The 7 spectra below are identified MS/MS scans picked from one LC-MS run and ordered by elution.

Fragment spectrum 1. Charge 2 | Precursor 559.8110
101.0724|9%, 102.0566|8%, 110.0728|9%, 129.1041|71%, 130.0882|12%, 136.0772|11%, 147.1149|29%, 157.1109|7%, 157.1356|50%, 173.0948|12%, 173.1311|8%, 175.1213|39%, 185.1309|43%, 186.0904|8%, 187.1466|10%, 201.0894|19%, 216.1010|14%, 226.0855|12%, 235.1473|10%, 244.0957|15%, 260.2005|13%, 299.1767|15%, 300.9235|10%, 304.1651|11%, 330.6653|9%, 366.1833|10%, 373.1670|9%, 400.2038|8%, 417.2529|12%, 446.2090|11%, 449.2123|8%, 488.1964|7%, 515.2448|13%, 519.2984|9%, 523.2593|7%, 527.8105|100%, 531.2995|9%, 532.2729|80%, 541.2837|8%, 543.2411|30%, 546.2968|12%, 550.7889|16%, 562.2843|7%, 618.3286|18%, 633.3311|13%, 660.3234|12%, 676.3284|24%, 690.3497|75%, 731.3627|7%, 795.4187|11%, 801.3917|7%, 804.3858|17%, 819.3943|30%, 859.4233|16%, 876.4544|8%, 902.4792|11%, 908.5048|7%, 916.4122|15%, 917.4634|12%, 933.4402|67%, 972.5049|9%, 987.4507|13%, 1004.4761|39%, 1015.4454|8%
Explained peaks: 101.0724: immonium Q | 129.1041: y(1)-H2O | 130.0882: y(1)-NH3 | 147.1149: y(1) | 260.2005: y(2) | 330.6653: b(5)²⁺ | 366.1833: b(6)²⁺ | 400.2038: b(3) | 527.8105: p-CH4SO²⁺ | 660.3234: b(5) | 731.3627: b(6) | 795.4187: b(7)-CH4SO | 859.4233: b(7) | 908.5048: b(8)-CH4SO | 972.5049: b(8)
First choice: RQDLM[Oxidation]AQLK
Match probability: 90%
Other candidates: none in contention
Probable second peptide in the scan: IANEGSEIER (2+, m/z 559.29): 175.1213: y(1) | 185.1309: b(2) | 299.1767: b(3) | 304.1651: y(2) | 417.2529: y(3) | 546.2968: y(4) | 633.3311: y(5) | 690.3497: y(6) | 819.3943: y(7) | 933.4402: y(8) | 1004.4761: y(9)

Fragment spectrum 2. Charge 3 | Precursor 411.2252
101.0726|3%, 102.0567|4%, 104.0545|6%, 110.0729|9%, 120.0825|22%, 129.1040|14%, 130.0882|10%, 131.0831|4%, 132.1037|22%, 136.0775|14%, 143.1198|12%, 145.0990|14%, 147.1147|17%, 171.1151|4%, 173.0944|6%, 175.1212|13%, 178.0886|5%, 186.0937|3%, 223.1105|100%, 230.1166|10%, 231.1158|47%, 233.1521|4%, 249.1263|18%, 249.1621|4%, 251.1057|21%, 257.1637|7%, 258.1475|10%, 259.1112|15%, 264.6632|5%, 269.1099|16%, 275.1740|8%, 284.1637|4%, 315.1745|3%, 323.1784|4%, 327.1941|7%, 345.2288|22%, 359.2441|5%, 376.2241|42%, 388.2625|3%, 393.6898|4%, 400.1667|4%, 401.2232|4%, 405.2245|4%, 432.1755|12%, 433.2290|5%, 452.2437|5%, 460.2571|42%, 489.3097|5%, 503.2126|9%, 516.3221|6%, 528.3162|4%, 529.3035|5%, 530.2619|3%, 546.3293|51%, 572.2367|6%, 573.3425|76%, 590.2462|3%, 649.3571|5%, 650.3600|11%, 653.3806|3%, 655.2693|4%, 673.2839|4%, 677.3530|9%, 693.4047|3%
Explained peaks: 101.0726: a(1) | 102.0567: immonium E | 110.0729: immonium H | 136.0775: immonium Y | 175.1212: y(1) | 257.1637: y(2)-NH3 | 327.1941: y(5)²⁺ | 405.2245: p-H2O³⁺ | 452.2437: y(7)²⁺ | 516.3221: y(4) | 653.3806: y(5)
First choice: QSISYHEIVR
Match probability: 90%
Other candidates: none in contention

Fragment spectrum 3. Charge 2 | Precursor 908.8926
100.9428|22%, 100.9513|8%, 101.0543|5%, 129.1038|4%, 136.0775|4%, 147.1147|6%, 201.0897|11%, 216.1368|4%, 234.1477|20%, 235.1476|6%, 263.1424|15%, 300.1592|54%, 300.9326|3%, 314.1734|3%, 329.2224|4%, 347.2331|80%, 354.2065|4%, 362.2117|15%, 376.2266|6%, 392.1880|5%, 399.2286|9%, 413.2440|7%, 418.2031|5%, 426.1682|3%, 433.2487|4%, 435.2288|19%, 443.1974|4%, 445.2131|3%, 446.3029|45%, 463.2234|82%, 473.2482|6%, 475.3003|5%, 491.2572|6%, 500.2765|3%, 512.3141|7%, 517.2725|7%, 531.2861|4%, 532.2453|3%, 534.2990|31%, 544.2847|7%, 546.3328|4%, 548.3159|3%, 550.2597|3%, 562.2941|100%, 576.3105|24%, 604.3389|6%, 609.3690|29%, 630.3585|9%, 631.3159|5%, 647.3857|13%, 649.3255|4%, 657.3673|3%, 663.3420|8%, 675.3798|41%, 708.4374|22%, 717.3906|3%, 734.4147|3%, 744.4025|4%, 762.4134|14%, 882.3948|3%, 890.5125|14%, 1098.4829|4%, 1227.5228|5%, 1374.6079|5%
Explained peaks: 129.1038: y(1)-H2O | 147.1147: y(1) | 216.1368: y(2)-H2O | 234.1477: y(2) | 329.2224: y(3)-H2O | 347.2331: y(3) | 426.1682: b(5)-NH3 | 443.1974: b(5) | 882.3948: y(8) | 1098.4829: y(10) | 1227.5228: y(11)
First choice: GAENAFEDTSDEM[Oxidation]GLSK
Match probability: 90%
Other candidates: none in contention

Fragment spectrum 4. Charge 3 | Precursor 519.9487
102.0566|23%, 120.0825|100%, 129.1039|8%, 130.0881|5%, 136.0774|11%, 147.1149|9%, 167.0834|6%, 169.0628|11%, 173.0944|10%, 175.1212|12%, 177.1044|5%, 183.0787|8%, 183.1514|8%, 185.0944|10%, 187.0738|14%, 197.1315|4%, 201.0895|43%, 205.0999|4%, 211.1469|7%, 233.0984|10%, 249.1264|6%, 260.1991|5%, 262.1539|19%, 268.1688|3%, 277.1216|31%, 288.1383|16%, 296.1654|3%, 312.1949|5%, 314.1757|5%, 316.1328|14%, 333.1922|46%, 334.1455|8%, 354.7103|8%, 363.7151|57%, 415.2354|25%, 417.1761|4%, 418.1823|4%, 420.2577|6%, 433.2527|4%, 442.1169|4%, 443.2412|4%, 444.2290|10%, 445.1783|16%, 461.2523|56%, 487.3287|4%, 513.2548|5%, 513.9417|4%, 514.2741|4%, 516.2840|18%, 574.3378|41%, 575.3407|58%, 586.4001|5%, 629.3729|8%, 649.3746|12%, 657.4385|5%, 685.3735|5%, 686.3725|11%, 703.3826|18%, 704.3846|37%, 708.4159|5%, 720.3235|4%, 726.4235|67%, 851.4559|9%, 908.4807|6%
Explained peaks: 102.0566: a(1) | 129.1039: y(1)-H2O | 130.0881: y(1)-NH3 | 136.0774: immonium Y | 147.1149: y(1) | 233.0984: a(2) | 260.1991: y(2) | 433.2527: y(12)³⁺ | 487.3287: y(5) | 513.9417: p-H2O³⁺ | 514.2741: p-NH3³⁺ | 586.4001: y(6) | 649.3746: y(12)²⁺ | 657.4385: y(7) | 720.3235: b(6)-H2O
First choice: EMPKDHYAVGGILK
Match probability: 90%
Other candidates: none in contention
Probable second peptide in the scan: EALPLTPNGK (2+, m/z 520.30): 201.0895: b(2) | 314.1757: b(3) | 415.2354: y(4) | 516.2840: y(5) | 629.3729: y(6) | 726.4235: y(7)

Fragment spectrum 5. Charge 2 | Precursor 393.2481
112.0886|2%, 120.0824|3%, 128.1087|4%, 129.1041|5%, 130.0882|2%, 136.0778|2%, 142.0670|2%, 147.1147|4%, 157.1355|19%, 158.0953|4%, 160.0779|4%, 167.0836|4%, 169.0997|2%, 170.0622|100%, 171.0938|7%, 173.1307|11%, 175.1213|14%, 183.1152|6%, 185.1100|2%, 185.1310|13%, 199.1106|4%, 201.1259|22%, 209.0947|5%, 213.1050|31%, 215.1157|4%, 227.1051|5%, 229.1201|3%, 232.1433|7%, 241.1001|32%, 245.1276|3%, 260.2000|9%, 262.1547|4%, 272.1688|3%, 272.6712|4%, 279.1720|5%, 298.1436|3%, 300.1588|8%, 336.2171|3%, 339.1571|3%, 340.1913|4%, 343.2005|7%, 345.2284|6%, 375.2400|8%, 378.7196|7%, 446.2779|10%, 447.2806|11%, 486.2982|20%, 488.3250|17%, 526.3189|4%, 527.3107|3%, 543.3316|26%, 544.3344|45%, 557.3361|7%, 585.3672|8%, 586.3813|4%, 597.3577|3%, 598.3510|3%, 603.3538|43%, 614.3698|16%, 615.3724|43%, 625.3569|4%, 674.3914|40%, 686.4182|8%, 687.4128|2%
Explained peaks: 129.1041: y(1)-H2O | 130.0882: y(1)-NH3 | 147.1147: y(1) | 173.1307: a(2) | 183.1152: b(2)-H2O | 201.1259: b(2) | 260.2000: y(2) | 486.2982: y(4) | 585.3672: y(5) | 686.4182: y(6)
First choice: VTVPEIK
Match probability: 90%
Other candidates: none in contention
Probable second peptide in the scan: IADLISR (2+, m/z 394.24): 175.1213: y(1) | 185.1310: b(2) | 262.1547: y(2) | 300.1588: b(3) | 375.2400: y(3) | 488.3250: y(4) | 603.3538: y(5) | 674.3914: y(6)

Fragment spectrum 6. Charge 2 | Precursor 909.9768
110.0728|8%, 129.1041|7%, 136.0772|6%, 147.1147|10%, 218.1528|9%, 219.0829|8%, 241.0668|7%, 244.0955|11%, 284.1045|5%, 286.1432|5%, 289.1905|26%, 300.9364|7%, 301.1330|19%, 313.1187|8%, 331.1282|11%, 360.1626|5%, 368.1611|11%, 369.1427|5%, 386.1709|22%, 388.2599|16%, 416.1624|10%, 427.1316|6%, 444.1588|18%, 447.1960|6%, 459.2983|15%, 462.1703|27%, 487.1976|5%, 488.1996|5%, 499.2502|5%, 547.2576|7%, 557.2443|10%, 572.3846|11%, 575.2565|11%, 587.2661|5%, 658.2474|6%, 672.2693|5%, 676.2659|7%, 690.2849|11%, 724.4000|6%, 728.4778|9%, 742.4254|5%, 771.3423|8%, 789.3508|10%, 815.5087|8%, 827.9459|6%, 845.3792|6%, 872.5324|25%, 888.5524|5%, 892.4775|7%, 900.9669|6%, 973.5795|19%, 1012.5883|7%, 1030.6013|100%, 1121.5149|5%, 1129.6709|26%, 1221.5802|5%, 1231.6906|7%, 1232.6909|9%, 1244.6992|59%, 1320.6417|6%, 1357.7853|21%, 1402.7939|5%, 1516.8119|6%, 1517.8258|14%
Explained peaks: 129.1041: y(1)-H2O | 147.1147: y(1) | 218.1528: y(2) | 219.0829: internal SM | 244.0955: b(3) | 289.1905: y(3) | 313.1187: b(4)-H2O | 331.1282: b(4) | 360.1626: internal MID | 388.2599: y(4) | 444.1588: b(5)-H2O | 447.1960: internal SMID | 459.2983: y(5) | 462.1703: b(5) | 547.2576: a(6) | 557.2443: b(6)-H2O | 572.3846: y(6) | 575.2565: b(6) | 672.2693: b(7)-H2O | 690.2849: b(7) | 728.4778: y(8) | 771.3423: b(8)-H2O | 789.3508: b(8) | 815.5087: y(9) | 872.5324: y(10) | 900.9669: p-H2O²⁺ | 973.5795: y(11) | 1012.5883: y(12)-H2O | 1030.6013: y(12) | 1129.6709: y(13) | 1244.6992: y(14) | 1357.7853: y(15)
First choice: GGESMIDVGTGSGVLAVAAK
Match probability: 99%
Other candidates: none in contention

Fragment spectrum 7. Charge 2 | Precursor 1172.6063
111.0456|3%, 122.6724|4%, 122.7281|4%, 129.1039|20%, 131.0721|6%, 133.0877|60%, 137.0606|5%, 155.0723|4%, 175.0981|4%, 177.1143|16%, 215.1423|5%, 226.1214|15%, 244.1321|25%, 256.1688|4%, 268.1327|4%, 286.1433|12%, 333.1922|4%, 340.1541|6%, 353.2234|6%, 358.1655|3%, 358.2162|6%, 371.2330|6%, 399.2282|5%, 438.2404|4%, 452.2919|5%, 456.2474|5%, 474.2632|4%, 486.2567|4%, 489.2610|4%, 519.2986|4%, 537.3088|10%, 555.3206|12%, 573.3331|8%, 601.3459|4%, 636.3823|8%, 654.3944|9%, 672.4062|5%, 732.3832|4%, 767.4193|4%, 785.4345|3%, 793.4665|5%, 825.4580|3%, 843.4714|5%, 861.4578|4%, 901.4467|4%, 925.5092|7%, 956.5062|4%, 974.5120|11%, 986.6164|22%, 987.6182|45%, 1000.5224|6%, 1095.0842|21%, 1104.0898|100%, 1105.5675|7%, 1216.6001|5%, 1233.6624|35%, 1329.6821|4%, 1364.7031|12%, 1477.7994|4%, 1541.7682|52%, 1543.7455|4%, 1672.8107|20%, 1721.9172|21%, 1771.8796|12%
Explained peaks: 256.1688: internal GVV | 286.1433: b(3)-H2O | 371.2330: internal TIGV | 399.2282: b(4)-H2O | 456.2474: b(5)-H2O | 474.2632: b(5) | 555.3206: b(6)-H2O | 573.3331: b(6) | 654.3944: b(7)-H2O | 672.4062: b(7) | 785.4345: b(8)-H2O | 901.4467: y(7) | 1000.5224: y(8) | 1216.6001: y(10) | 1329.6821: y(11) | 1541.7682: y(13) | 1672.8107: y(14) | 1771.8796: y(15)
First choice: TTTIGVVMPDITDVYYSELAR
Match probability: 90%
Other candidates: none in contention

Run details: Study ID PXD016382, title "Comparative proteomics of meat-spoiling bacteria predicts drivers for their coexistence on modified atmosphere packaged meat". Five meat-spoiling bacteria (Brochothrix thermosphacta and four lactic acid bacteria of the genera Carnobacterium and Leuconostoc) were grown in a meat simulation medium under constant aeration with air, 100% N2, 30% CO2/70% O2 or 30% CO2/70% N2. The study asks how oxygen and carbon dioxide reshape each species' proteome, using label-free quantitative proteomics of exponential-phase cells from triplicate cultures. Sample conditions: material: bacterial cells; medium: meat simulation medium; time: exponential growth phase. Protease used: trypsin. Fragment spectra were generated by HCD and measured on Q Exactive HF-X.